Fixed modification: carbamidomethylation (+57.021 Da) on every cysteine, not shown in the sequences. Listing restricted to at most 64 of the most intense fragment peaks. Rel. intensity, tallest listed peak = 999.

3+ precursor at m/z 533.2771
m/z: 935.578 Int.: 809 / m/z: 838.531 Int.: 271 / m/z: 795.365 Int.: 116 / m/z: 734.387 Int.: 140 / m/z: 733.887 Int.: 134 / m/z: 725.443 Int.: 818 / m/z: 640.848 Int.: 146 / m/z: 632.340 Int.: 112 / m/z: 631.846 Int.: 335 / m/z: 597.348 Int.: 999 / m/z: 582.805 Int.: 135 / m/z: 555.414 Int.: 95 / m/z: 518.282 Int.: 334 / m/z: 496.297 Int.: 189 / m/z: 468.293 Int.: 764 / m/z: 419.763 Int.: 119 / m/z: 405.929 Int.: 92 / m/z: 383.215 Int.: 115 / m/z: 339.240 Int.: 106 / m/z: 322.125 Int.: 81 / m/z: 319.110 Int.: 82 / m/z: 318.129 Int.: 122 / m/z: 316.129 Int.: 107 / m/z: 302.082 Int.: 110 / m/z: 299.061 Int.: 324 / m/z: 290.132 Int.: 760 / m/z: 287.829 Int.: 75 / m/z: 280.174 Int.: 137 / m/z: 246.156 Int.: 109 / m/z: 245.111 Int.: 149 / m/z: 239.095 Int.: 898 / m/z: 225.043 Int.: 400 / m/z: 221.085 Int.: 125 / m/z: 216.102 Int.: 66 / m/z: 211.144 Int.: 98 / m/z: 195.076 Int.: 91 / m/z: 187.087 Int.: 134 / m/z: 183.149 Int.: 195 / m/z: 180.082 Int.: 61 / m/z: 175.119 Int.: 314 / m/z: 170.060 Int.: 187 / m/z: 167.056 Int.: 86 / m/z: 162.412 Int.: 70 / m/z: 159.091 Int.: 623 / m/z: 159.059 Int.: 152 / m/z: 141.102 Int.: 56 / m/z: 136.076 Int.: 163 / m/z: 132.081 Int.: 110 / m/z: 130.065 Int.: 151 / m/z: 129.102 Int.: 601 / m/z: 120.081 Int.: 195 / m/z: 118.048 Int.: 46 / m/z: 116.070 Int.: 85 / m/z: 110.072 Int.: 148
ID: MWETDPLKTIHAR (prob. 0.99)
Modifications: none | Molecular formula: C71H112N20O20S | Precursor mass error: +0.8 ppm | Share of listed intensity explained: 58% | Bonds covered: 10 of 12 | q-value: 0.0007 | Organism: Salmo salar | Observed mass: 1596.809 Da
What each peak is: 175.119 y1+, 246.156 y2+, 383.215 y3+, 496.297 y4+, 597.348 y5+, 725.443 y6+, 838.531 y7+, 419.763 y7++, 935.578 y8+, 468.293 y8++, 640.848 y11++, 733.887 y12++, 318.129 b2+, 631.846 y11-H2O++, 632.340 y11-NH3++, 290.132 a2+, 183.149 int(PL-CO), 211.144 int(PL), 316.129 int(WE), 339.240 int(PLK), 110.072 immonium H, 159.091 immonium W, 734.387 y12++ isotope

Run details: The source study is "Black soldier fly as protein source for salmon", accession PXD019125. Species of origin: Salmo salar. Sample details: material: skin mucus; time: 7 weeks of feeding. Protein digestion was performed with trypsin. Mass spectrometer: Q Exactive. Fragmentation method: HCD.